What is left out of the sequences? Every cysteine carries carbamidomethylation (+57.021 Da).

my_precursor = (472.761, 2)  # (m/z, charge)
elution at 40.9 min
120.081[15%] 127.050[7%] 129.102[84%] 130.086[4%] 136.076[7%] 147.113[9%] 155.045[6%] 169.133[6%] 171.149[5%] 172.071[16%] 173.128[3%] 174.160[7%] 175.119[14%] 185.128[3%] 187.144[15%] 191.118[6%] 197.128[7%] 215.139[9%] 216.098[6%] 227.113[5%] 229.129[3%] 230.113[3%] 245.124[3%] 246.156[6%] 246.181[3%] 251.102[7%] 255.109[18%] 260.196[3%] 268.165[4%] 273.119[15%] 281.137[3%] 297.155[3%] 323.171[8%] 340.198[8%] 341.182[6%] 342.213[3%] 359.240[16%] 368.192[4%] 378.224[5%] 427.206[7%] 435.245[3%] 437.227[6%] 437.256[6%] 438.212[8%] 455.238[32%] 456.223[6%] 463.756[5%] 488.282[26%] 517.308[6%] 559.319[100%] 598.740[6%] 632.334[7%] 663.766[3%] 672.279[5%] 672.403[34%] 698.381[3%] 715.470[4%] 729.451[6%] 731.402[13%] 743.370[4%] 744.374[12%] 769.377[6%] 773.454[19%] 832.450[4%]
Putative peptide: GNTLAELAR
Match confidence: 0.70
Next best: GNTLAEIAR (0.30)
The I/L forms fit the peaks equally well.
Observed mass: 943.507 Da
Marked peaks, assuming the first: 175.119 y_1, 246.156 y_2, 359.240 y_3, 488.282 y_4, 559.319 y_5, 672.403 y_6, 773.454 y_7, 172.071 b_2, 273.119 b_3, 229.129 y_2-NH3, 342.213 y_3-NH3, 378.224 y_7-H2O^2, 435.245 y_8-H2O^2, 155.045 b_2-NH3, 255.109 b_3-H2O, 368.192 b_4-H2O, 245.124 a_3, 463.756 parent-H2O^2, 185.128 internal LA, 187.144 internal TL-CO, 197.128 internal TL-H2O, 215.139 internal TL, 216.098 internal NT

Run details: Protein digestion was performed with trypsin. Acquisition was done on Q Exactive HF.